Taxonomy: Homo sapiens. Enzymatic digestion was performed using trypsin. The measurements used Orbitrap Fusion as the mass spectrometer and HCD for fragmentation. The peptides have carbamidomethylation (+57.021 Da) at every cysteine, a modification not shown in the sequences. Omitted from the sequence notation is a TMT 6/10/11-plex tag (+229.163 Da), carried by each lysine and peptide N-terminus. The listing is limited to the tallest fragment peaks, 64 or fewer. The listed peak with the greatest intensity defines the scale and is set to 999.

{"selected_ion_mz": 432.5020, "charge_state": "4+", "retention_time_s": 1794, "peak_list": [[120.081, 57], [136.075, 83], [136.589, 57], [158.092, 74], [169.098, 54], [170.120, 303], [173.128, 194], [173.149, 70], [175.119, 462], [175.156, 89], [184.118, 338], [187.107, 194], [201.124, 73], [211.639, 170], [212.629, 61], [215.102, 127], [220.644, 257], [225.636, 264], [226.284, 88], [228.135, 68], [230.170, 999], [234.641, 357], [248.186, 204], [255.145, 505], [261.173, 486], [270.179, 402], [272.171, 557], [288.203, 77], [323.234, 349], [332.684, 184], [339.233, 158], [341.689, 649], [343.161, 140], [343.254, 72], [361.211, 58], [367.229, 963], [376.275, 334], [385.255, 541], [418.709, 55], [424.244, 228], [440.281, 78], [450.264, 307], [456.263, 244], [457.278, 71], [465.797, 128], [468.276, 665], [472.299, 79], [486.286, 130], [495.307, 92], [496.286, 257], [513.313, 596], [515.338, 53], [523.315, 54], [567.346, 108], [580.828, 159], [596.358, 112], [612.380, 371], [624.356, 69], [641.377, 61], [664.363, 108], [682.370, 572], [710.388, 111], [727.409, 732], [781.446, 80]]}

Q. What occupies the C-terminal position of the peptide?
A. K, lysine.

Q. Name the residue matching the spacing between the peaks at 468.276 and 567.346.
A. Observed difference: 99.070. Matching residue: valine (V). Residue mass: 99.068.

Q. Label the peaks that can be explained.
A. 376.28: y1 +K, 323.23: y3^2 +IR, 465.80: y6^2 +GLD, 523.32: y7^2 +D, 580.83: y8^2 +D, 367.23: b1 +H, 184.12: b1^2, 468.28: b2 +T, 234.64: b2^2, 567.35: b3 +V, 682.37: b4 +D, 341.69: b4^2, 450.26: b2-18, 225.64: b2-18^2, 664.36: b4-18, 332.68: b4-18^2, 418.71: b6-18^2, 339.23: a1, 440.28: a2, 230.17: tag ion

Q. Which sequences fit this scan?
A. HTVDDGLDIRK [confident]

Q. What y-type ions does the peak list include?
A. y1, y3, y6, y7 and y8.

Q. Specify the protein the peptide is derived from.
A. Cullin-associated NEDD8-dissociated protein 1 (CAND1, Q86VP6), residues 1073 to 1083.

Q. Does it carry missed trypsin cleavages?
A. Missed sites: 1, after R10.

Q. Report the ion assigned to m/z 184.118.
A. At m/z 184.118: b1^2, corresponding to the first residue (H), charge 2+.